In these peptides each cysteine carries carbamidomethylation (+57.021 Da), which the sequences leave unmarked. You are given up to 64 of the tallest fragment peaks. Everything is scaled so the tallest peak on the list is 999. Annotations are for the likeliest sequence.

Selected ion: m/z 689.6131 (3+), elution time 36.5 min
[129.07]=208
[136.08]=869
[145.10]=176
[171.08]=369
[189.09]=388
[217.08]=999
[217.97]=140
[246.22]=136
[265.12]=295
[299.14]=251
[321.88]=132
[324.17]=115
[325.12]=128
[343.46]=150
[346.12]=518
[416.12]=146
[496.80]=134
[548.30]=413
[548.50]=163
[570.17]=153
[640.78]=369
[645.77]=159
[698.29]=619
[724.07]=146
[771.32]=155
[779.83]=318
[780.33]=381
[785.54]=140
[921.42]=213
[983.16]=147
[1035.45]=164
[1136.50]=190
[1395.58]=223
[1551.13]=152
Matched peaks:
ion	m/z
y4	548.30
y7 +EED	921.42
y8 +N	1035.45
y9 +T	1136.50
y11²⁺ +GS	640.78
y12 +D	1395.58
y12²⁺	698.29
y13²⁺ +Y	779.83
b2 +TD	217.08
b3 +E	346.12
a2	189.09
imm(Y)	136.08
y13²⁺+i	780.33
Proposed sequence: TDEYYDGSTNEEDMRNK
Est. probability: 99%
Other contenders: none found
Formula: C83H123N23O37S; Intensity explained: 61%; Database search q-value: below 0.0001; Protein: Protein split ends isoform X1 (LOC113492996, A0A7E5VE49)

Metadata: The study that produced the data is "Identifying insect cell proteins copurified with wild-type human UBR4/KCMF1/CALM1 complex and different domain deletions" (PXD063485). Organism of origin: Trichoplusia ni. Experimental condition: strain: High Five cells; material: purified recombinant human UBR4/KCMF1/CALM1 complex with copurified insect proteins; extract: HisTrap affinity and size-exclusion purification. The proteins were cleaved with trypsin. Recorded with HCD fragmentation (instrument: Orbitrap Exploris 480).